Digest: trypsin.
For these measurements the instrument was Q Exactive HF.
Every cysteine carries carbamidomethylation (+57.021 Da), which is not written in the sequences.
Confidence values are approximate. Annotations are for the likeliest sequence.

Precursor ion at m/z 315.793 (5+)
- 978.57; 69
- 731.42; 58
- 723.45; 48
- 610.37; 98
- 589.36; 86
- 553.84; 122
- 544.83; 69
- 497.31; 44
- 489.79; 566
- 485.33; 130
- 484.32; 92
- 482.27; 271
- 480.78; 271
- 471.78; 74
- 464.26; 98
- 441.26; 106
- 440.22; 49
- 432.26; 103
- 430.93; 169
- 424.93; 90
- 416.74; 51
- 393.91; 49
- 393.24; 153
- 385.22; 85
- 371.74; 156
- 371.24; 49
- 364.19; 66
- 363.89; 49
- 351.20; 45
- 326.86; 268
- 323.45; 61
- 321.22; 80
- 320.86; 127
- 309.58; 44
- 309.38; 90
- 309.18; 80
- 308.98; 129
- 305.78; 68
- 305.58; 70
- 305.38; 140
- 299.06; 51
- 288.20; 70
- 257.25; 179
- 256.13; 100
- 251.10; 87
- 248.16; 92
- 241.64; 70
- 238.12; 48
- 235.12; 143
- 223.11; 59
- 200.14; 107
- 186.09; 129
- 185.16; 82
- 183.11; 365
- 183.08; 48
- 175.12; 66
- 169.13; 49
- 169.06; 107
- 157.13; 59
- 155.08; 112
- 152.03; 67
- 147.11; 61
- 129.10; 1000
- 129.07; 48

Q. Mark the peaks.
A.
m/z 147.11: y(1) +K
m/z 248.16: y(2) +T
m/z 385.22: y(3) +H
m/z 482.27: y(4) +P
m/z 241.64: y(4)^2
m/z 610.37: y(5) +K
m/z 723.45: y(6) +I
m/z 441.26: y(8)^2 +GT
m/z 978.57: y(9) +P
m/z 489.79: y(9)^2
m/z 326.86: y(9)^3
m/z 553.84: y(10)^2 +K
m/z 589.36: y(11)^2 +A
m/z 393.24: y(11)^3
m/z 430.93: y(12)^3 +L
m/z 186.09: b(2) +GQ
m/z 129.10: y(1)-H2O
m/z 464.26: y(4)-H2O
m/z 432.26: y(8)-H2O^2
m/z 480.78: y(9)-H2O^2
m/z 544.83: y(10)-H2O^2
m/z 169.06: b(2)-NH3
m/z 238.12: int PGT-H2O
m/z 256.13: int PGT
m/z 497.31: int PGTIK

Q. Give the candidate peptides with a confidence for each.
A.
- GQVLAKPGTIKPHTK | 99%

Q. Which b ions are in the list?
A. b2.

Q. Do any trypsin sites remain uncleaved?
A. Count: 0.

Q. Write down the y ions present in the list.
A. y1, y2, y3, y4, y5, y6, y8, y9, y10, y11 and y12.

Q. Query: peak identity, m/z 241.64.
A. m/z 241.64 is assigned as y(4)^2, that is, the last 4 residues (PHTK), charge 2+.